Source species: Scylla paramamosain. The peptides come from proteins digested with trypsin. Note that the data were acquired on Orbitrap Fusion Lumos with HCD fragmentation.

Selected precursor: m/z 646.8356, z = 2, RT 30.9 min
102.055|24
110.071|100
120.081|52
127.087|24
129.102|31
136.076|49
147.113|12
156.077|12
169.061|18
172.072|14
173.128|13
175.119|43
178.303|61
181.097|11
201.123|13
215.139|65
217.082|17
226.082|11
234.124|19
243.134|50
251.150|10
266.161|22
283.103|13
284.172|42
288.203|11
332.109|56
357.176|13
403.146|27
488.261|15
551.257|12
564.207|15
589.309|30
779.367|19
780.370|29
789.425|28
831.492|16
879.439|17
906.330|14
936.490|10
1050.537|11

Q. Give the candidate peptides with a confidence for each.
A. LENFSITGFHK [high]

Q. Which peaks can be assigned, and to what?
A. immonium E 102.055; immonium H 110.071; immonium F 120.081; y1-18 129.102; y1 147.113; internal SI-28 173.128; internal SI 201.123; a2 215.139; b2 243.134; y2-18 266.161; y2 284.172; b3 357.176; y4 488.261; y5 589.309; y7 789.425; y8 936.490; y9 1050.537

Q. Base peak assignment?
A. m/z: 110.071 | Ion: immonium H | Description: the immonium ion of histidine

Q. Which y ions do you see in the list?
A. y1, y2, y4, y5, y7, y8 and y9.

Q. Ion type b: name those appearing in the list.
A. b2 and b3.